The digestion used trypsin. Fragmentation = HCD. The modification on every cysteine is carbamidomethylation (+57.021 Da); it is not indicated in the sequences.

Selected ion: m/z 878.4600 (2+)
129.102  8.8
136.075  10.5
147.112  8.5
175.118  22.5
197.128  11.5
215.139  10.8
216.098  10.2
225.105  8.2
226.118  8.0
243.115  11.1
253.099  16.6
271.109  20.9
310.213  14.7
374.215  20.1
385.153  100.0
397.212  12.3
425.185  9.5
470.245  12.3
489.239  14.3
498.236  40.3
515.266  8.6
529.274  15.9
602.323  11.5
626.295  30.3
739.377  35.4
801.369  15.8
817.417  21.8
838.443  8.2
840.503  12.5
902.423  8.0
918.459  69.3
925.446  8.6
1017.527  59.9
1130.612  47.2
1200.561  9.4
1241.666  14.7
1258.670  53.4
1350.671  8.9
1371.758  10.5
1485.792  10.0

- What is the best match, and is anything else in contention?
  [Acetyl]-PMNIQLVTSQIDAQR (0.99)

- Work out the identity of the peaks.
  385.153: b3, 918.459: y8, 1017.527: y9, 1258.670: y11, 1130.612: y10, 498.236: b4, 739.377: b6, 626.295: b5, 175.118: y1, 817.417: y7, 271.109: b2, 374.215: y3, 253.099: b2-H2O, 489.239: y4, 602.323: y5, 243.115: a2, 1371.758: y12, 216.098: internal SQ, 1485.792: y13, 838.443: b7

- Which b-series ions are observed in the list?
  b2, b3, b4, b5, b6 and b7.